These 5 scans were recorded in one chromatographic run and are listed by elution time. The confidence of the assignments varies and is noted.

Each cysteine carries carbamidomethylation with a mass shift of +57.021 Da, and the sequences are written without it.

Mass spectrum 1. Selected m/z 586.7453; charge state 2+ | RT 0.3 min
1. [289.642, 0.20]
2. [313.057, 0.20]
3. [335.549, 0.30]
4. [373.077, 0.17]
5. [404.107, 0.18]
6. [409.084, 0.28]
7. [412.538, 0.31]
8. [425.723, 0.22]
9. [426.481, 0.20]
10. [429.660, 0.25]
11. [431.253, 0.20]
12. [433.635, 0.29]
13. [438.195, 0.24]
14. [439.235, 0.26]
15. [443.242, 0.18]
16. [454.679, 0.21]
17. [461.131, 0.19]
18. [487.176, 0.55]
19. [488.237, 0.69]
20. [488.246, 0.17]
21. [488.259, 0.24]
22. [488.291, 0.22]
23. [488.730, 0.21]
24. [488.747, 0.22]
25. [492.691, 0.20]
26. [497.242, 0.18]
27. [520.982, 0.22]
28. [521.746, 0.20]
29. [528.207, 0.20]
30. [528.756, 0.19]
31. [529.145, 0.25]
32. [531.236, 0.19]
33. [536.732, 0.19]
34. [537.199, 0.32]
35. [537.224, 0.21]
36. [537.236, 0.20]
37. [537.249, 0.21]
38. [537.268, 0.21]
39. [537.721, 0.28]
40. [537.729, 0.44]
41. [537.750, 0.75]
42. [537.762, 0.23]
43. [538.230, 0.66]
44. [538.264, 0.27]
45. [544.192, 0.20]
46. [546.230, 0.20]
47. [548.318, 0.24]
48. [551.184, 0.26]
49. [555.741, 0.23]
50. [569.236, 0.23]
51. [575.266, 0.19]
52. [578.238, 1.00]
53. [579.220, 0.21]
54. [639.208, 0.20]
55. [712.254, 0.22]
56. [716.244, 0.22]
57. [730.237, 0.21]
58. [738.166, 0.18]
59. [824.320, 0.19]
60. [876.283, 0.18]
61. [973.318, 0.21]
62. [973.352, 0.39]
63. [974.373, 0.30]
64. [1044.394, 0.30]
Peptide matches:
#1 KAPSASDSDS(ph)K (very low, 25%)
#2 KAPSAS(ph)DSDSK (very low, 20%)
#3 KAPSASDS(ph)DSK (very low, 20%)
#4 KAPS(ph)ASDSDSK (very low, 20%)
The peaks do not settle the modification site.
Taxon: Homo sapiens | Neutral mass: 1171.476 Da
Ions assigned under the best match:
1. [289.642, 0.20] (?)
2. [313.057, 0.20] (?)
3. [335.549, 0.30] (?)
4. [373.077, 0.17] (?)
5. [404.107, 0.18] (?)
6. [409.084, 0.28] (?)
7. [412.538, 0.31] (?)
8. [425.723, 0.22] (?)
9. [426.481, 0.20] (?)
10. [429.660, 0.25] (?)
11. [431.253, 0.20] (?)
12. [433.635, 0.29] (?)
13. [438.195, 0.24] (y9-H3PO4++)
14. [439.235, 0.26] (?)
15. [443.242, 0.18] (?)
16. [454.679, 0.21] (?)
17. [461.131, 0.19] (?)
18. [487.176, 0.55] (y9++)
19. [488.237, 0.69] (?)
20. [488.246, 0.17] (?)
21. [488.259, 0.24] (?)
22. [488.291, 0.22] (?)
23. [488.730, 0.21] (?)
24. [488.747, 0.22] (?)
25. [492.691, 0.20] (?)
26. [497.242, 0.18] (?)
27. [520.982, 0.22] (?)
28. [521.746, 0.20] (?)
29. [528.207, 0.20] (?)
30. [528.756, 0.19] (?)
31. [529.145, 0.25] (?)
32. [531.236, 0.19] (?)
33. [536.732, 0.19] (?)
34. [537.199, 0.32] (?)
35. [537.224, 0.21] (?)
36. [537.236, 0.20] (?)
37. [537.249, 0.21] (?)
38. [537.268, 0.21] (?)
39. [537.721, 0.28] (?)
40. [537.729, 0.44] (?)
41. [537.750, 0.75] (?)
42. [537.762, 0.23] (prec-H3PO4++)
43. [538.230, 0.66] (?)
44. [538.264, 0.27] (prec-H3PO4++ 13C)
45. [544.192, 0.20] (?)
46. [546.230, 0.20] (?)
47. [548.318, 0.24] (?)
48. [551.184, 0.26] (?)
49. [555.741, 0.23] (?)
50. [569.236, 0.23] (?)
51. [575.266, 0.19] (?)
52. [578.238, 1.00] (prec-NH3++)
53. [579.220, 0.21] (?)
54. [639.208, 0.20] (?)
55. [712.254, 0.22] (?)
56. [716.244, 0.22] (?)
57. [730.237, 0.21] (?)
58. [738.166, 0.18] (?)
59. [824.320, 0.19] (?)
60. [876.283, 0.18] (y8)
61. [973.318, 0.21] (?)
62. [973.352, 0.39] (y9)
63. [974.373, 0.30] (?)
64. [1044.394, 0.30] (y10)

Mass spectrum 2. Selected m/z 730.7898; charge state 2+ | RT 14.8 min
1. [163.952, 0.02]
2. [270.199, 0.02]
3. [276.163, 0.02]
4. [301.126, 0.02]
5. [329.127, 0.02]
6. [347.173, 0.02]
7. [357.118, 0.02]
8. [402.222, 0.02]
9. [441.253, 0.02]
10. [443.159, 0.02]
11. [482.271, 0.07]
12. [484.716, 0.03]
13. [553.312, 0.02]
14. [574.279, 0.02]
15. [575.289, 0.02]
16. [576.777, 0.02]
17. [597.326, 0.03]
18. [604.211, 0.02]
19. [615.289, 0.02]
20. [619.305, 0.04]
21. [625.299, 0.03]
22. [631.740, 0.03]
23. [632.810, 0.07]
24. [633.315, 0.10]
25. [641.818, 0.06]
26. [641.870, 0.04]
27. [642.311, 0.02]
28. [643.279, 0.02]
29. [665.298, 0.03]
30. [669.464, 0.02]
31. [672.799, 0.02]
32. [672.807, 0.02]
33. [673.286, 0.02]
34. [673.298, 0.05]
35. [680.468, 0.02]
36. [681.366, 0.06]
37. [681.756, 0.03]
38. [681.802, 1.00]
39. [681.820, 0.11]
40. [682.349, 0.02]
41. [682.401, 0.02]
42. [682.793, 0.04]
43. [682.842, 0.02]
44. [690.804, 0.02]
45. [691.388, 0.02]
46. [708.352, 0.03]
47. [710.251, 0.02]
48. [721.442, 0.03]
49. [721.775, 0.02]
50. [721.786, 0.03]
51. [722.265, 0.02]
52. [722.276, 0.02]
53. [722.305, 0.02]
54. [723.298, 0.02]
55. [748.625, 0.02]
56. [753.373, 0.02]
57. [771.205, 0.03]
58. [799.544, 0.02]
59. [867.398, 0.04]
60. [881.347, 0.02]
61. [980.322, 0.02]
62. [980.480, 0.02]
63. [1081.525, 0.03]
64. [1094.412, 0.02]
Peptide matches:
#1 RLPDAHS(ph)DY(ph)AR (fairly high, 90%)
Cleavages seen: 4 of 10 | Taxon: Homo sapiens | Neutral mass: 1459.565 Da
Ions assigned:
1. [163.952, 0.02] (?)
2. [270.199, 0.02] (?)
3. [276.163, 0.02] (?)
4. [301.126, 0.02] (?)
5. [329.127, 0.02] (?)
6. [347.173, 0.02] (?)
7. [357.118, 0.02] (?)
8. [402.222, 0.02] (?)
9. [441.253, 0.02] (?)
10. [443.159, 0.02] (?)
11. [482.271, 0.07] (b4)
12. [484.716, 0.03] (?)
13. [553.312, 0.02] (b5)
14. [574.279, 0.02] (?)
15. [575.289, 0.02] (?)
16. [576.777, 0.02] (?)
17. [597.326, 0.03] (?)
18. [604.211, 0.02] (y4)
19. [615.289, 0.02] (?)
20. [619.305, 0.04] (?)
21. [625.299, 0.03] (?)
22. [631.740, 0.03] (?)
23. [632.810, 0.07] (?)
24. [633.315, 0.10] (?)
25. [641.818, 0.06] (?)
26. [641.870, 0.04] (?)
27. [642.311, 0.02] (?)
28. [643.279, 0.02] (?)
29. [665.298, 0.03] (?)
30. [669.464, 0.02] (?)
31. [672.799, 0.02] (?)
32. [672.807, 0.02] (?)
33. [673.286, 0.02] (?)
34. [673.298, 0.05] (?)
35. [680.468, 0.02] (?)
36. [681.366, 0.06] (?)
37. [681.756, 0.03] (?)
38. [681.802, 1.00] (prec-H3PO4++)
39. [681.820, 0.11] (?)
40. [682.349, 0.02] (?)
41. [682.401, 0.02] (?)
42. [682.793, 0.04] (?)
43. [682.842, 0.02] (?)
44. [690.804, 0.02] (?)
45. [691.388, 0.02] (?)
46. [708.352, 0.03] (?)
47. [710.251, 0.02] (?)
48. [721.442, 0.03] (?)
49. [721.775, 0.02] (?)
50. [721.786, 0.03] (prec-H2O++)
51. [722.265, 0.02] (?)
52. [722.276, 0.02] (prec-NH3++)
53. [722.305, 0.02] (?)
54. [723.298, 0.02] (?)
55. [748.625, 0.02] (?)
56. [753.373, 0.02] (?)
57. [771.205, 0.03] (y5)
58. [799.544, 0.02] (?)
59. [867.398, 0.04] (?)
60. [881.347, 0.02] (y7-H3PO4)
61. [980.322, 0.02] (?)
62. [980.480, 0.02] (?)
63. [1081.525, 0.03] (?)
64. [1094.412, 0.02] (?)

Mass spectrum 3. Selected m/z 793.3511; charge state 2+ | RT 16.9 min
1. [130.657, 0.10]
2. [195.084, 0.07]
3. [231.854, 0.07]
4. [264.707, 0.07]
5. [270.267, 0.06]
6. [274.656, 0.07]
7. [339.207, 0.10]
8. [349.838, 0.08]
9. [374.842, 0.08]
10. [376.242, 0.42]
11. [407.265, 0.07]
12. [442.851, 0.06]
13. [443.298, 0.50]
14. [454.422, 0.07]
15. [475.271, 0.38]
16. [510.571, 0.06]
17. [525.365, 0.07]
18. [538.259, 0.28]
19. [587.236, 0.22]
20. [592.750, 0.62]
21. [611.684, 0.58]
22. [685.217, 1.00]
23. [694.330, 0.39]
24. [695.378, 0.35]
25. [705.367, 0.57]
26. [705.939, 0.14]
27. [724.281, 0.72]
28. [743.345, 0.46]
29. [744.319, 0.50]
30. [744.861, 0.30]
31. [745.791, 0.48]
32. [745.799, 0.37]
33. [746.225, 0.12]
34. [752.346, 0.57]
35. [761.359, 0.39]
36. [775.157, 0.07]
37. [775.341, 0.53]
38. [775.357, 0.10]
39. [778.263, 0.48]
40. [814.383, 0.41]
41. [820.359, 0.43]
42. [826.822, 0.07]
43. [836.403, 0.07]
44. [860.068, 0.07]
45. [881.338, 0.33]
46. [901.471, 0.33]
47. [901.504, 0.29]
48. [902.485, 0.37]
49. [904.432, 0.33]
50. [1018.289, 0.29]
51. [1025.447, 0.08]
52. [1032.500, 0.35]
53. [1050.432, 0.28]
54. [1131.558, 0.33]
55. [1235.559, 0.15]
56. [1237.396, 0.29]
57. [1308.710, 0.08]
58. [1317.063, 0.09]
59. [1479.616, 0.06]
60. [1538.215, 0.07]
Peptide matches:
#1 SAQGS(ph)SSPVPSM(ox)VQK (very low, 25%)
#2 S(ph)AQGSSSPVPSM(ox)VQK (very low, 15%)
#3 SAQGSS(ph)SPVPSM(ox)VQK (very low, 10%)
#4 SAQGSSS(ph)PVPSM(ox)VQK (very low, 10%)
#5 something unlisted (low, 40%)
The peaks do not settle the modification site.
Neutral mass: 1584.688 Da
Ions assigned under the best match:
1. [130.657, 0.10] (?)
2. [195.084, 0.07] (?)
3. [231.854, 0.07] (?)
4. [264.707, 0.07] (?)
5. [270.267, 0.06] (?)
6. [274.656, 0.07] (?)
7. [339.207, 0.10] (?)
8. [349.838, 0.08] (?)
9. [374.842, 0.08] (?)
10. [376.242, 0.42] (?)
11. [407.265, 0.07] (?)
12. [442.851, 0.06] (?)
13. [443.298, 0.50] (?)
14. [454.422, 0.07] (?)
15. [475.271, 0.38] (?)
16. [510.571, 0.06] (?)
17. [525.365, 0.07] (?)
18. [538.259, 0.28] (?)
19. [587.236, 0.22] (b7-H3PO4)
20. [592.750, 0.62] (?)
21. [611.684, 0.58] (?)
22. [685.217, 1.00] (b7)
23. [694.330, 0.39] (?)
24. [695.378, 0.35] (?)
25. [705.367, 0.57] (y6)
26. [705.939, 0.14] (?)
27. [724.281, 0.72] (?)
28. [743.345, 0.46] (?)
29. [744.319, 0.50] (?)
30. [744.861, 0.30] (?)
31. [745.791, 0.48] (?)
32. [745.799, 0.37] (?)
33. [746.225, 0.12] (?)
34. [752.346, 0.57] (?)
35. [761.359, 0.39] (?)
36. [775.157, 0.07] (?)
37. [775.341, 0.53] (?)
38. [775.357, 0.10] (?)
39. [778.263, 0.48] (?)
40. [814.383, 0.41] (?)
41. [820.359, 0.43] (?)
42. [826.822, 0.07] (?)
43. [836.403, 0.07] (?)
44. [860.068, 0.07] (?)
45. [881.338, 0.33] (b9)
46. [901.471, 0.33] (y8)
47. [901.504, 0.29] (?)
48. [902.485, 0.37] (?)
49. [904.432, 0.33] (?)
50. [1018.289, 0.29] (?)
51. [1025.447, 0.08] (?)
52. [1032.500, 0.35] (?)
53. [1050.432, 0.28] (?)
54. [1131.558, 0.33] (?)
55. [1235.559, 0.15] (y12-CH4SO)
56. [1237.396, 0.29] (?)
57. [1308.710, 0.08] (?)
58. [1317.063, 0.09] (?)
59. [1479.616, 0.06] (?)
60. [1538.215, 0.07] (?)

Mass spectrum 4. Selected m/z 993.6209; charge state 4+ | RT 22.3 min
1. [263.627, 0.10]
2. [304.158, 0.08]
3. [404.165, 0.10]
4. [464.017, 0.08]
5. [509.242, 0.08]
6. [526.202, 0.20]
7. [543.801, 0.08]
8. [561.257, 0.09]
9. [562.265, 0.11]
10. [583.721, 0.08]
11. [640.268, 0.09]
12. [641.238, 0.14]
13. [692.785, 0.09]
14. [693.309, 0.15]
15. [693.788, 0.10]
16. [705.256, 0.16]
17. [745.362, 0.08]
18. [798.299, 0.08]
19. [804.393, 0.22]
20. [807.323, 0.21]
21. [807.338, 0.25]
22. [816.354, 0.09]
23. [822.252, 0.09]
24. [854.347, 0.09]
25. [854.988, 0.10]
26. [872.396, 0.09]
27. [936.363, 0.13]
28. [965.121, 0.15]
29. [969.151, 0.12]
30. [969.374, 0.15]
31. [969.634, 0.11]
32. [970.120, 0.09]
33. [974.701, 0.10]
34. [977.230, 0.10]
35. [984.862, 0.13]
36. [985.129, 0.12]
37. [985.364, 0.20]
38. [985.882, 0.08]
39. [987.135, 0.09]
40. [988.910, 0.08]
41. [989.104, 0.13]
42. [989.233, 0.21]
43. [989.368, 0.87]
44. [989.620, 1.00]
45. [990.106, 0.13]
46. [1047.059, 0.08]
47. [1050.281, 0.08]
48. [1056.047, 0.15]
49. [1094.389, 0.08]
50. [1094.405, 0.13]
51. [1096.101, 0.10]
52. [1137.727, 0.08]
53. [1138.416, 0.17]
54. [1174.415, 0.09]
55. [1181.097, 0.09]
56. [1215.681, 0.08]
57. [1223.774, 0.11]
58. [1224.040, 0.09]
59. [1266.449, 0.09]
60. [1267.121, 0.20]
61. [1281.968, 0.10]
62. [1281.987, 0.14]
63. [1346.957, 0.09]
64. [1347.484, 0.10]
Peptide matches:
#1 EKQEEEVDY(ph)ESEEEEEREGEENDDEDMQEER (medium, 75%)
#2 EKQEEEVDYES(ph)EEEEEREGEENDDEDMQEER (very low, 15%)
The peaks do not settle the modification site.
Taxon: Homo sapiens | Neutral mass: 3970.454 Da
Ions assigned under the best match:
1. [263.627, 0.10] (?)
2. [304.158, 0.08] (y2)
3. [404.165, 0.10] (y6++)
4. [464.017, 0.08] (?)
5. [509.242, 0.08] (?)
6. [526.202, 0.20] (y8++)
7. [543.801, 0.08] (?)
8. [561.257, 0.09] (y4)
9. [562.265, 0.11] (?)
10. [583.721, 0.08] (y9++)
11. [640.268, 0.09] (?)
12. [641.238, 0.14] (?)
13. [692.785, 0.09] (?)
14. [693.309, 0.15] (?)
15. [693.788, 0.10] (?)
16. [705.256, 0.16] (y11++)
17. [745.362, 0.08] (?)
18. [798.299, 0.08] (y13++)
19. [804.393, 0.22] (?)
20. [807.323, 0.21] (y6)
21. [807.338, 0.25] (?)
22. [816.354, 0.09] (?)
23. [822.252, 0.09] (?)
24. [854.347, 0.09] (?)
25. [854.988, 0.10] (b20+++)
26. [872.396, 0.09] (b7)
27. [936.363, 0.13] (y7)
28. [965.121, 0.15] (?)
29. [969.151, 0.12] (?)
30. [969.374, 0.15] (?)
31. [969.634, 0.11] (?)
32. [970.120, 0.09] (?)
33. [974.701, 0.10] (?)
34. [977.230, 0.10] (?)
35. [984.862, 0.13] (?)
36. [985.129, 0.12] (?)
37. [985.364, 0.20] (?)
38. [985.882, 0.08] (?)
39. [987.135, 0.09] (?)
40. [988.910, 0.08] (?)
41. [989.104, 0.13] (prec-H2O++++)
42. [989.233, 0.21] (?)
43. [989.368, 0.87] (prec-NH3++++)
44. [989.620, 1.00] (prec-NH3++++ 13C)
45. [990.106, 0.13] (?)
46. [1047.059, 0.08] (?)
47. [1050.281, 0.08] (?)
48. [1056.047, 0.15] (?)
49. [1094.389, 0.08] (?)
50. [1094.405, 0.13] (?)
51. [1096.101, 0.10] (?)
52. [1137.727, 0.08] (b27+++)
53. [1138.416, 0.17] (?)
54. [1174.415, 0.09] (?)
55. [1181.097, 0.09] (?)
56. [1215.681, 0.08] (?)
57. [1223.774, 0.11] (?)
58. [1224.040, 0.09] (?)
59. [1266.449, 0.09] (b30+++)
60. [1267.121, 0.20] (?)
61. [1281.968, 0.10] (?)
62. [1281.987, 0.14] (b20++)
63. [1346.957, 0.09] (?)
64. [1347.484, 0.10] (?)

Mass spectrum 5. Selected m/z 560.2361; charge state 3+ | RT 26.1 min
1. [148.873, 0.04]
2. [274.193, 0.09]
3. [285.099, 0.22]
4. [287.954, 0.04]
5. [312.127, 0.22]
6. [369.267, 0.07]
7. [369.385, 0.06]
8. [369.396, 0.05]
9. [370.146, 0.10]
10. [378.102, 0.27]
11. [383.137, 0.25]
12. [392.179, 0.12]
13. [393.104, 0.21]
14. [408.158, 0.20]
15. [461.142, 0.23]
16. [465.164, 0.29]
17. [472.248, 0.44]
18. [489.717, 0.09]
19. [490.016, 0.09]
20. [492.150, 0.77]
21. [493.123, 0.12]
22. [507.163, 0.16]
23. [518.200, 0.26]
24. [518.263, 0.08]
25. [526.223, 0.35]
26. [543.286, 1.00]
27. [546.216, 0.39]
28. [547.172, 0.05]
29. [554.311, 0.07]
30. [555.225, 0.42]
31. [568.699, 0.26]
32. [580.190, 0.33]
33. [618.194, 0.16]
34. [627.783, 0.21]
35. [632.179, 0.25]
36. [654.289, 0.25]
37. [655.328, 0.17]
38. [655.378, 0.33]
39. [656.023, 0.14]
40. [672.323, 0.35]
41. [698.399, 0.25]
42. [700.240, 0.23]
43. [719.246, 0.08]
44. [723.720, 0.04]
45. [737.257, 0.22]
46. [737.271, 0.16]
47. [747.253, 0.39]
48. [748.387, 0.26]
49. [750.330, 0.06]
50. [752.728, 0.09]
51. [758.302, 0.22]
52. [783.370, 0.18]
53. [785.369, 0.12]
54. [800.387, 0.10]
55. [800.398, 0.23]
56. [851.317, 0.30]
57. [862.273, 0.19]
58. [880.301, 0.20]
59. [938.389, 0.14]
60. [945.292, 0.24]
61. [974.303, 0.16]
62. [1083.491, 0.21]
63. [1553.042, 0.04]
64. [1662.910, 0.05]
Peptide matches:
#1 FY(ph)TSWNQEATSHK (medium, 80%)
#2 FYTS(ph)WNQEATSHK (very low, 5%)
#3 something unlisted (very low, 15%)
The peaks do not settle the modification site.
Taxon: Homo sapiens | Neutral mass: 1677.686 Da
Ions assigned under the best match:
1. [148.873, 0.04] (?)
2. [274.193, 0.09] (?)
3. [285.099, 0.22] (?)
4. [287.954, 0.04] (?)
5. [312.127, 0.22] (?)
6. [369.267, 0.07] (?)
7. [369.385, 0.06] (?)
8. [369.396, 0.05] (?)
9. [370.146, 0.10] (?)
10. [378.102, 0.27] (?)
11. [383.137, 0.25] (?)
12. [392.179, 0.12] (y7-NH3++)
13. [393.104, 0.21] (?)
14. [408.158, 0.20] (?)
15. [461.142, 0.23] (?)
16. [465.164, 0.29] (?)
17. [472.248, 0.44] (y4)
18. [489.717, 0.09] (?)
19. [490.016, 0.09] (?)
20. [492.150, 0.77] (b3)
21. [493.123, 0.12] (?)
22. [507.163, 0.16] (?)
23. [518.200, 0.26] (?)
24. [518.263, 0.08] (?)
25. [526.223, 0.35] (?)
26. [543.286, 1.00] (y5)
27. [546.216, 0.39] (?)
28. [547.172, 0.05] (?)
29. [554.311, 0.07] (?)
30. [555.225, 0.42] (?)
31. [568.699, 0.26] (?)
32. [580.190, 0.33] (?)
33. [618.194, 0.16] (internal-Y(ph)TSW)
34. [627.783, 0.21] (?)
35. [632.179, 0.25] (?)
36. [654.289, 0.25] (?)
37. [655.328, 0.17] (?)
38. [655.378, 0.33] (?)
39. [656.023, 0.14] (?)
40. [672.323, 0.35] (y6)
41. [698.399, 0.25] (?)
42. [700.240, 0.23] (?)
43. [719.246, 0.08] (?)
44. [723.720, 0.04] (?)
45. [737.257, 0.22] (?)
46. [737.271, 0.16] (?)
47. [747.253, 0.39] (b5-H2O)
48. [748.387, 0.26] (?)
49. [750.330, 0.06] (?)
50. [752.728, 0.09] (?)
51. [758.302, 0.22] (?)
52. [783.370, 0.18] (y7-NH3)
53. [785.369, 0.12] (?)
54. [800.387, 0.10] (y7)
55. [800.398, 0.23] (?)
56. [851.317, 0.30] (?)
57. [862.273, 0.19] (b6-NH3)
58. [880.301, 0.20] (?)
59. [938.389, 0.14] (?)
60. [945.292, 0.24] (?)
61. [974.303, 0.16] (?)
62. [1083.491, 0.21] (y9-NH3)
63. [1553.042, 0.04] (?)
64. [1662.910, 0.05] (?)

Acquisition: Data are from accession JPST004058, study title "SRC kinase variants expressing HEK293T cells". Sample source (organism): Homo sapiens. Sample details: strain: HEK293T; material: cell lysate; extract: TiO2 phosphopeptide enrichment. The protease here was trypsin.